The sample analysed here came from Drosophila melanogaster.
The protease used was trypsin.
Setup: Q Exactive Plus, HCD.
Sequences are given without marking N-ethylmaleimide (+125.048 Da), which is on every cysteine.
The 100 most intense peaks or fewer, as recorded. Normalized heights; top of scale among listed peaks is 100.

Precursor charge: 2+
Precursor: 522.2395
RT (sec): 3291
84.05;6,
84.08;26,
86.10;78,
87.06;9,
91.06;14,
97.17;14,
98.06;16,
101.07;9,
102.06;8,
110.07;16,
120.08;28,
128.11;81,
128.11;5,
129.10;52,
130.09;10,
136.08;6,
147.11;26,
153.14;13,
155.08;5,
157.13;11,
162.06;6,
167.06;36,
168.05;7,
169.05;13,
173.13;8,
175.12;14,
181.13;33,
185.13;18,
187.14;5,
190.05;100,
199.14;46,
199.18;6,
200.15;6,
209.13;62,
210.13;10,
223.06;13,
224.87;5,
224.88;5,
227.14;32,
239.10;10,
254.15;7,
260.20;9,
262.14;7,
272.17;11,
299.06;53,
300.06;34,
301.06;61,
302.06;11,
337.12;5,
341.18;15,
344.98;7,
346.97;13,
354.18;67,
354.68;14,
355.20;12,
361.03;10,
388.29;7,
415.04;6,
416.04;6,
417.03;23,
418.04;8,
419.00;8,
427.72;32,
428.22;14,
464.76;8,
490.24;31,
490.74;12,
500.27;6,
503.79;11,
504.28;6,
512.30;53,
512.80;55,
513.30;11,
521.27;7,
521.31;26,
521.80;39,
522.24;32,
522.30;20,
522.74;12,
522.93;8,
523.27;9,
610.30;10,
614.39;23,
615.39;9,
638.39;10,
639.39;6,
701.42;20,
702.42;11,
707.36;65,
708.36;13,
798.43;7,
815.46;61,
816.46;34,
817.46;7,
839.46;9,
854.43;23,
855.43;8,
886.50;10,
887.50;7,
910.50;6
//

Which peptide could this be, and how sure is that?
[+42.0106]-M[+15.9949]FPSHNPR (0.99)

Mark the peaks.
* 87.06 = N immonium
* 110.07 = H immonium
* 120.08 = F immonium
* 162.06 = a1
* 175.12 = y1
* 190.05 = b1
* 262.14 = y4++
* 272.17 = y2
* 337.12 = b2
* 354.18 = y6++
* 354.68 = y6++ iso1
* 427.72 = y7++
* 428.22 = y7++ iso1
* 490.24 = p-CH4SO++
* 490.74 = p-CH4SO++ iso1
* 522.24 = p++
* 522.74 = p++ iso1
* 610.30 = y5
* 707.36 = y6
* 708.36 = y6 iso1
* 854.43 = y7
* 855.43 = y7 iso1

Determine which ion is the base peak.
Ion: b1. m/z: 190.05. Corresponds to the first residue (M), charge 1+.

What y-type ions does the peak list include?
y1, y2, y4, y5, y6 and y7.

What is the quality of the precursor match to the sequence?
From the calculated m/z, 522.2400, an error of -1.0 ppm follows.

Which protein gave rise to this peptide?
Ran-binding proteins 9/10 homolog (RanBPM, Q4Z8K6), residues 363 to 370; number of other genes with the same peptide: 2.